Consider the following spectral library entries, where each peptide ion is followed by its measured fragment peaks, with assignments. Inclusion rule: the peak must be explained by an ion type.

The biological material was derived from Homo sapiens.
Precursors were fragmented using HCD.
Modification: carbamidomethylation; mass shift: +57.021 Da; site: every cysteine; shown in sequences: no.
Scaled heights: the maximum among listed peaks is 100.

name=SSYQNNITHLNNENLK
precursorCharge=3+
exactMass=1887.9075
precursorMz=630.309
[110.072,4] (H immonium)
[129.102,6] (y1-H2O)
[130.086,6] (y1-NH3)
[136.076,100] (Y immonium)
[147.076,22] (a2)
[147.113,9] (y1)
[157.061,2] (b2-H2O)
[175.071,17] (b2)
[223.107,17] (int SY-CO)
[226.083,3] (int NE-H2O)
[229.093,10] (int NN)
[239.114,2] (int TH)
[243.109,4] (int QN)
[244.093,1] (int NE)
[251.103,4] (int SY)
[260.196,7] (y2)
[292.129,19] (int YQ)
[320.124,18] (b3-H2O)
[338.135,2] (b3)
[342.176,5] (int NNI)
[352.198,1] (int ITH)
[357.153,3] (int QNN)
[357.214,2] (y3-NH3)
[374.240,8] (y3)
[406.173,1] (int YQN)
[443.226,3] (int NNIT)
[491.259,10] (y8²⁺)
[541.783,13] (y9²⁺)
[572.289,7] (y14³⁺)
[598.328,8] (y10²⁺)
[617.328,6] (y5)
[624.637,3] (prec-NH3³⁺)
[646.831,1] (y11-NH3²⁺)
[655.346,14] (y11²⁺)
[703.856,11] (y12-NH3²⁺)
[712.367,52] (y12²⁺)
[714.345,2] (y6-NH3)
[731.366,19] (y6)
[767.391,15] (y13-H2O²⁺)
[767.884,60] (y13-NH3²⁺)
[776.396,26] (y13²⁺)
[844.452,21] (y7)
[849.417,6] (y14-NH3²⁺)
[857.927,23] (y14²⁺)
[892.445,1] (y15-H2O²⁺)
[892.942,3] (y15-H2O²⁺+i)
[901.442,3] (y15²⁺)
[981.508,18] (y8)
[1065.540,2] (y9-NH3)
[1082.560,25] (y9)
[1195.653,2] (y10)
[1196.648,3] (y10+i)
[1423.736,2] (y12)
Reliability: confident, 99%

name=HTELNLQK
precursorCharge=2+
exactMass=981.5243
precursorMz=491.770
[110.072,79] (H immonium)
[129.102,33] (y1-H2O)
[130.086,16] (y1-NH3)
[147.113,24] (y1)
[203.103,4] (int TE-CO)
[211.119,4] (a2)
[228.134,4] (int LN)
[231.097,4] (int TE)
[239.114,28] (b2)
[242.149,4] (int LQ)
[257.161,11] (y2-H2O)
[258.144,20] (y2-NH3)
[275.171,9] (y2)
[289.137,1] (b5-H2O²⁺)
[298.144,3] (b5²⁺)
[339.166,5] (int ELN-H2O)
[341.218,2] (int LNL)
[350.146,1] (b3-H2O)
[354.688,4] (b6²⁺)
[356.193,9] (int NLQ)
[357.177,4] (int ELN)
[368.154,6] (b3)
[388.254,7] (y3)
[423.236,6] (y7²⁺)
[458.226,3] (int TELN)
[463.229,4] (b4-H2O)
[470.259,4] (int ELNL)
[481.241,12] (b4)
[482.762,100] (prec-H2O²⁺)
[485.275,1] (y4-NH3)
[502.297,5] (y4)
[577.273,18] (b5-H2O)
[595.283,44] (b5)
[615.385,10] (y5)
[680.373,9] (a6)
[690.356,21] (b6-H2O)
[708.366,27] (b6)
[726.410,4] (y6-H2O)
[727.402,3] (y6-NH3)
[744.424,18] (y6)
[818.413,10] (b7-H2O)
[827.453,1] (y7-H2O)
[828.444,6] (y7-NH3)
[836.421,9] (b7)
[845.469,49] (y7)
Reliability: confident, 99%